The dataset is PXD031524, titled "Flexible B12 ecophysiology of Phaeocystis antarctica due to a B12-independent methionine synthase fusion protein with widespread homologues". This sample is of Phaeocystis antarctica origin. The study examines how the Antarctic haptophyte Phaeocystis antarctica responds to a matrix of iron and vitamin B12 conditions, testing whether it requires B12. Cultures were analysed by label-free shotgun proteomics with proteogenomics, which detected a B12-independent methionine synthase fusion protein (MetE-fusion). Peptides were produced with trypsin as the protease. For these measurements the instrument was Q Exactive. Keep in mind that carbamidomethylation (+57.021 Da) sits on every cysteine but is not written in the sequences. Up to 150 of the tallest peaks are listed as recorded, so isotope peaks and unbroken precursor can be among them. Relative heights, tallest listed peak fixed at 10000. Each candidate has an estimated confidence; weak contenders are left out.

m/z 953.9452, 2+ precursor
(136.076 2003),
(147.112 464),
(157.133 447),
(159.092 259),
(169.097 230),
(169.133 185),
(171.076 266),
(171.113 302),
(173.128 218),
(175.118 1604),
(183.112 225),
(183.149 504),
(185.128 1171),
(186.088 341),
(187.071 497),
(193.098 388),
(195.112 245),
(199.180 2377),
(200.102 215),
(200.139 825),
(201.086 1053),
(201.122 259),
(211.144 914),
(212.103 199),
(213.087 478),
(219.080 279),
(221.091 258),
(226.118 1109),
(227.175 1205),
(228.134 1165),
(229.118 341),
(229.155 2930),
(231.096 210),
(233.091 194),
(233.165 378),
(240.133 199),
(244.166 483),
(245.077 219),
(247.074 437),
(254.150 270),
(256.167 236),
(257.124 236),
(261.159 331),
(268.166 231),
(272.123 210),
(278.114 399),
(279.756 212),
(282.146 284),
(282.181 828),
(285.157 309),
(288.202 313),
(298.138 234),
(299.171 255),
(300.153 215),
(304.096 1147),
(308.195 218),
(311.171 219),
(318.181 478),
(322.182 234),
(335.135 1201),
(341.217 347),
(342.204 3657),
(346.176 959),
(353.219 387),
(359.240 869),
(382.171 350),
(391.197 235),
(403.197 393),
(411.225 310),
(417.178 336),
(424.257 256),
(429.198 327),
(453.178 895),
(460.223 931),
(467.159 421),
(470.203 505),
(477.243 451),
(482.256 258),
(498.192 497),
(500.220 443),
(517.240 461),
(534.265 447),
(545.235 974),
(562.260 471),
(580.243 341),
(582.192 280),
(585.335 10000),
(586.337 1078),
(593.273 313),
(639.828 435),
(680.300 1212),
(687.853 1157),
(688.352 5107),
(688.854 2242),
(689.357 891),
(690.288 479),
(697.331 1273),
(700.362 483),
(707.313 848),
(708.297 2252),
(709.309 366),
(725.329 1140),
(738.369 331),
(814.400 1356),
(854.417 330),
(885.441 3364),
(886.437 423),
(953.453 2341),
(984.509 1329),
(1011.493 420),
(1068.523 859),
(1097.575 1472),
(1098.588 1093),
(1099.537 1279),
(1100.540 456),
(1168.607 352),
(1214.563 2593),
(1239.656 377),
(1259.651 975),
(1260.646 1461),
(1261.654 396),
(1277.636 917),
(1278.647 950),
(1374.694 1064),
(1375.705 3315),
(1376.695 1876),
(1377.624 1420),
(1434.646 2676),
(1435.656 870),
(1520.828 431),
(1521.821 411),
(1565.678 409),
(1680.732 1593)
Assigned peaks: 175.118 y1 +R; 288.202 y2 +L; 359.240 y3 +A; 585.335 y5 +PE; 700.362 y6 +D; 814.400 y7 +N; 885.441 y8 +A; 984.509 y9 +V; 1099.537 y10 +D; 1214.563 y11 +D; 1377.624 y12 +Y; 1434.646 y13 +G; 1565.678 y14 +M; 227.175 b2 +LI; 342.204 b3 +D; 199.180 a2; 157.133 int. AL-CO; 171.113 int. VA; 185.128 int. AL; 186.088 int. AN; 193.098 int. GY-CO; 201.086 int. EA; 201.122 int. ID-CO; 213.087 int. DP; 219.080 int. DM-CO; 221.091 int. GY; 229.118 int. ID; 247.074 int. DM; 285.157 int. VAN; 298.138 int. PEA; 304.096 int. DMG; 411.225 int. PEAL; 417.178 int. IDMG; 467.159 int. DMGY; 136.076 imm(Y); 586.337 y5 isotope; 886.437 y8 isotope; 1100.540 y10 isotope; 1435.656 y13 isotope
Leading candidate: LIDMGYDDVANDPEALR 0.99
Formula: C81H127N21O30S; Calculated mass: 1905.8778 Da; Precursor mass error: -1.0 ppm; Backbone bonds with an ion: 14 of 16; Observed mass: 1905.876 Da; Order not shown by the fragments: P13-E14